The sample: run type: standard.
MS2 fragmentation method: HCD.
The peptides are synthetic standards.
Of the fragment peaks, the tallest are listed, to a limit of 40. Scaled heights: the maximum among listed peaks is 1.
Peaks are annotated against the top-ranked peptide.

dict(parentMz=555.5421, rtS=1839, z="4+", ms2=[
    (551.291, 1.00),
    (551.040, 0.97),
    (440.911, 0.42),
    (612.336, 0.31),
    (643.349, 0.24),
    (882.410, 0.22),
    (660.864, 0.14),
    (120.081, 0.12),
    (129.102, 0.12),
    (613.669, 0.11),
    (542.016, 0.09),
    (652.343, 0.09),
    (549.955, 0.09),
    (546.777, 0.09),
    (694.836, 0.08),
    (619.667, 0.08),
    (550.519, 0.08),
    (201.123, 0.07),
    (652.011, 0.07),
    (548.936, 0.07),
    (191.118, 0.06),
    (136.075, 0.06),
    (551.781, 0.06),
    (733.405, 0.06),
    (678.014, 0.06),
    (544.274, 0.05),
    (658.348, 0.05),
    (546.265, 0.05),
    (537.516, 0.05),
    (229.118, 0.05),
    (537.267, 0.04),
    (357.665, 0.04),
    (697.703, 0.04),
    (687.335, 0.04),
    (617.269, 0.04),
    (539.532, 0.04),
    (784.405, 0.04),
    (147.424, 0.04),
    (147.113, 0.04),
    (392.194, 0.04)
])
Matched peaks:
612.34: y10^2+
660.86: y11^2+
440.91: y11^3+
643.35: y17^3+
697.70: y18^3+
617.27: b5-17
357.67: b6-17^2+
882.41: b8-17
551.04: parent-18^4+
551.29: parent-17^4+
136.08: imm(Y)
Likeliest peptide: QYGERPPAPPWTQPSVPRR
Confidence in the match: 60%
Lower-ranked matches: something unlisted (confidence 40%)